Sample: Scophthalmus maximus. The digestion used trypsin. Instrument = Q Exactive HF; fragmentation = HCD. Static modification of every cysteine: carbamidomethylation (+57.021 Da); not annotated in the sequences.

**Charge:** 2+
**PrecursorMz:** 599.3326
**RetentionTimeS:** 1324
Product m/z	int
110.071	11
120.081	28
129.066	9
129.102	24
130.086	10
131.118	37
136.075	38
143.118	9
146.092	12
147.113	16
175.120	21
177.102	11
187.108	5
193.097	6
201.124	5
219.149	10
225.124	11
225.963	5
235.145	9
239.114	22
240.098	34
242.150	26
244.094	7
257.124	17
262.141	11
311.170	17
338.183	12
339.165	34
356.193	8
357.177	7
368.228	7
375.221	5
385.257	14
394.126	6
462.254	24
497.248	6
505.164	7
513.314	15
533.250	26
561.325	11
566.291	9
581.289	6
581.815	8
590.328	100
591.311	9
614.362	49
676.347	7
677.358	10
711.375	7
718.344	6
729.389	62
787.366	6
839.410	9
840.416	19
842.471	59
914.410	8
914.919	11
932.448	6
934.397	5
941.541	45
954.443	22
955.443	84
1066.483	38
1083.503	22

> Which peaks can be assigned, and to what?
mz,ion
590.328,prec-H2O(2+)
729.389,y7
842.471,y8
614.362,y6
941.541,y9
339.165,b3-NH3
240.098,b2-NH3
239.114,b2-H2O
175.120,y1
257.124,b2
513.314,y5
385.257,y3
338.183,b3-H2O
129.066,internal-GA
566.291,b5-H2O
356.193,b3
368.228,y3-NH3
711.375,y7-H2O

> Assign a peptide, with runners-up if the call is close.
QQVLDTGAPIR, high

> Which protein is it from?
ATP synthase subunit beta (atp5f1b, A0A8D3C1A9), residues 157 to 167; number of other genes with the same peptide: 1.

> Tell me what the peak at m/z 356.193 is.
The peak at m/z 356.193 is assigned to b3, which represents the first 3 residues (QQV), charge 1+.

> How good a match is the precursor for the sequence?
The calculated m/z is 599.3329, so the error is -0.6 ppm.

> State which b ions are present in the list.
b2 and b3.